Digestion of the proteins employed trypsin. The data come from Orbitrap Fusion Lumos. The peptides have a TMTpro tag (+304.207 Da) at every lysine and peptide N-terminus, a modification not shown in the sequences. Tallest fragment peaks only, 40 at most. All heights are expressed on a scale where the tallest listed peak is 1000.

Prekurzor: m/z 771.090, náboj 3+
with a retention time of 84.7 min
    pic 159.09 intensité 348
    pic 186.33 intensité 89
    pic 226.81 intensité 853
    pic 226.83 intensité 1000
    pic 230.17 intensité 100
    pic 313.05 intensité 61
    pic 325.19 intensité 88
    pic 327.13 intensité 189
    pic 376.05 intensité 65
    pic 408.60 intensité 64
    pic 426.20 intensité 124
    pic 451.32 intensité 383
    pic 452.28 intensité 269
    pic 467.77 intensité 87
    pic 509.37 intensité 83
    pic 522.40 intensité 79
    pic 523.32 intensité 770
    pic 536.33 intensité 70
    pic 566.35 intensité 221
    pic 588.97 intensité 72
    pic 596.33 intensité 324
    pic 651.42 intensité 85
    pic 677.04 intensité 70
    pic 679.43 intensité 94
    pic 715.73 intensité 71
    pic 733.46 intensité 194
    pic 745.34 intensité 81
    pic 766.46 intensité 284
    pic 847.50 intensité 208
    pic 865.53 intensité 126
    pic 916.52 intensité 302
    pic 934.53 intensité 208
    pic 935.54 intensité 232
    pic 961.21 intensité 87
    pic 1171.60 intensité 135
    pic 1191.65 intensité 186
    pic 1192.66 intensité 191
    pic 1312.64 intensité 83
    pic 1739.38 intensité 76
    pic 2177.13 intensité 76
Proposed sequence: FAPLNSWPDNVSLDK
ID confidence: 0.99
Runners-up: none
Mods: only the fixed ones
Molecular formula: C94[13C]14H165N21[15N]4O30
Share of listed intensity explained: 58%
Bonds covered: 11 of 14
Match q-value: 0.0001
Neutral mass: 2310.248 Da
Order taken from the database: P3-L4, P8-N10
What each peak is:
    pic 159.09 intensité 348 <immonium W>
    pic 186.33 intensité 89 <none>
    pic 226.81 intensité 853 <none>
    pic 226.83 intensité 1000 <none>
    pic 230.17 intensité 100 <none>
    pic 313.05 intensité 61 <none>
    pic 325.19 intensité 88 <int. PLN>
    pic 327.13 intensité 189 <int. PDN>
    pic 376.05 intensité 65 <none>
    pic 408.60 intensité 64 <none>
    pic 426.20 intensité 124 <int. PDNV>
    pic 451.32 intensité 383 <y1>
    pic 452.28 intensité 269 <b1>
    pic 467.77 intensité 87 <none>
    pic 509.37 intensité 83 <none>
    pic 522.40 intensité 79 <none>
    pic 523.32 intensité 770 <b2>
    pic 536.33 intensité 70 <none>
    pic 566.35 intensité 221 <y2>
    pic 588.97 intensité 72 <none>
    pic 596.33 intensité 324 <y8(2+)>
    pic 651.42 intensité 85 <none>
    pic 677.04 intensité 70 <none>
    pic 679.43 intensité 94 <y3>
    pic 715.73 intensité 71 <none>
    pic 733.46 intensité 194 <b4>
    pic 745.34 intensité 81 <none>
    pic 766.46 intensité 284 <y4>
    pic 847.50 intensité 208 <b5>
    pic 865.53 intensité 126 <y5>
    pic 916.52 intensité 302 <b6-18>
    pic 934.53 intensité 208 <b6>
    pic 935.54 intensité 232 <b6+i>
    pic 961.21 intensité 87 <none>
    pic 1171.60 intensité 135 <none>
    pic 1191.65 intensité 186 <y8>
    pic 1192.66 intensité 191 <y8+i>
    pic 1312.64 intensité 83 <none>
    pic 1739.38 intensité 76 <none>
    pic 2177.13 intensité 76 <none>